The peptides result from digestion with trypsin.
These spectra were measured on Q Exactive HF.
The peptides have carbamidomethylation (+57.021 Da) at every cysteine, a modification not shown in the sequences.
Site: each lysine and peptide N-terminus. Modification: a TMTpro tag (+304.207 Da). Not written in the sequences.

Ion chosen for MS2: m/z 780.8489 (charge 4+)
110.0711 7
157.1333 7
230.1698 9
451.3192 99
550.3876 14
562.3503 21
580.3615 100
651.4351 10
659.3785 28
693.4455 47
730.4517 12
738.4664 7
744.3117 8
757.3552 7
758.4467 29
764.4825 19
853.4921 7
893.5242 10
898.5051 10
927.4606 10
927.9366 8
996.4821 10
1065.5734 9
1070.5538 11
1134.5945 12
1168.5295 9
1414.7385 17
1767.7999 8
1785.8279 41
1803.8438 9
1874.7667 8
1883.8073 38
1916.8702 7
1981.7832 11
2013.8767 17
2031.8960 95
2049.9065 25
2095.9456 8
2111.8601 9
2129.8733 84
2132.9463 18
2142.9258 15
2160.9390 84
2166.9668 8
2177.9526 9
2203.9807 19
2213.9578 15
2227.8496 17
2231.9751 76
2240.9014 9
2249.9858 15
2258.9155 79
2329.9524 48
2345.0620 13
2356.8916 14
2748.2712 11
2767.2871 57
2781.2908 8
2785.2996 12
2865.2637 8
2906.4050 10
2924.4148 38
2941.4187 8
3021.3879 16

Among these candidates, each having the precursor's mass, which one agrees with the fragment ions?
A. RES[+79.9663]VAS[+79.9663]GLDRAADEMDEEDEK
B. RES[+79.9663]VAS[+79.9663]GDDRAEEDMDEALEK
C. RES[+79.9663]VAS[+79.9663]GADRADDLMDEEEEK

Answer: B, RES[+79.9663]VAS[+79.9663]GDDRAEEDMDEALEK. Matching the b and y ions to the spectrum gives 4 for A, 11 for B and 4 for C.

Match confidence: firm, 99%
Interpreted peaks: y(1) = 451.3192, y(2) = 580.3615, y(3) = 693.4455, y(4) = 764.4825, y(5) = 893.5242, y(13)^2+ = 927.9366, b(3) = 757.3552, b(5) = 927.4606, b(14) = 1981.7832, b(16) = 2227.8496, b(17) = 2356.8916, y(2)-H2O = 562.3503, y(16)-H3PO4 = 2095.9456, y(17)-H3PO4 = 2166.9668, b(3)-H3PO4 = 659.3785, b(4)-H3PO4 = 758.4467, b(6)-H3PO4 = 996.4821, b(8)-H3PO4 = 1168.5295, b(14)-H3PO4 = 1883.8073, b(16)-H3PO4 = 2129.8733, b(17)-H3PO4 = 2258.9155, b(18)-H3PO4 = 2329.9524